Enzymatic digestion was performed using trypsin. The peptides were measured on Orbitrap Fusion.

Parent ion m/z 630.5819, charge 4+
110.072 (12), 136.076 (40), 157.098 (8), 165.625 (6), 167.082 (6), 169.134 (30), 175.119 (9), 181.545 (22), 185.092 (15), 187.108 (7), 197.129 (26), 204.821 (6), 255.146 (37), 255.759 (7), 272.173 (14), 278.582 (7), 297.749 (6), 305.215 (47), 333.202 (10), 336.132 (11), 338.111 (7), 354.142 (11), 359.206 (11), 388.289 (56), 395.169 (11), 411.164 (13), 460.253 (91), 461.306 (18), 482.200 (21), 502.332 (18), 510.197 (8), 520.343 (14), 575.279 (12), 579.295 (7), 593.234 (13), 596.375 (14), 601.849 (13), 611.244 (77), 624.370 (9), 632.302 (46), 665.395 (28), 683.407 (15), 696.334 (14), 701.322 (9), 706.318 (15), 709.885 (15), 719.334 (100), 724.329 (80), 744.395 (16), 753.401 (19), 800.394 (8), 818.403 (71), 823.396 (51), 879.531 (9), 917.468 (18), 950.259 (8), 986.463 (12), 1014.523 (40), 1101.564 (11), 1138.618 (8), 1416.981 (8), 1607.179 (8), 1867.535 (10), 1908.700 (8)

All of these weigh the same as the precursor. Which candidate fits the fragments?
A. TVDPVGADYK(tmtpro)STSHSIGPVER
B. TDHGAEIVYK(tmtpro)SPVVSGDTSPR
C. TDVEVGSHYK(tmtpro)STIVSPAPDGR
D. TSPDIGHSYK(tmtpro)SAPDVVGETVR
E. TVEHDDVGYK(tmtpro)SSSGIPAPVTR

B, i.e. TDHGAEIVYK(tmtpro)SPVVSGDTSPR. Looking at matched b and y ions, we get 1 for A, 20 for B, 1 for C, 1 for D and 1 for E.

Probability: 0.99
Explained peaks: 110.072 [immonium H] | 136.076 [immonium Y] | 157.098 [int. SP-CO] | 167.082 [int. SP-H2O] | 169.134 [int. PV-CO] | 175.119 [y1] | 185.092 [int. SP] | 187.108 [int. VS] | 197.129 [int. PV] | 255.146 [y2-NH3] | 272.173 [y2] | 305.215 [intact tag] | 336.132 [b3-H2O] | 354.142 [b3] | 359.206 [y3] | 395.169 [int. HGAE] | 411.164 [b4] | 460.253 [y4] | 482.200 [b5] | 502.332 [int. K(tmtpro)S-H2O] | 520.343 [int. K(tmtpro)S] | 575.279 [y5] | 593.234 [b6-H2O] | 596.375 [int. YK(tmtpro)] | 611.244 [b6] | 632.302 [y6] | 665.395 [int. YK(tmtpro)S-H2O] | 683.407 [int. YK(tmtpro)S] | 696.334 [a7] | 701.322 [y7-H2O] | 706.318 [b7-H2O] | 709.885 [b10 2+] | 719.334 [y7] | 724.329 [b7] | 744.395 [b11-H2O 2+] | 753.401 [b11 2+] | 800.394 [y8-H2O] | 818.403 [y8] | 823.396 [b8] | 917.468 [y9] | 986.463 [b9] | 1014.523 [y10] | 1101.564 [y11]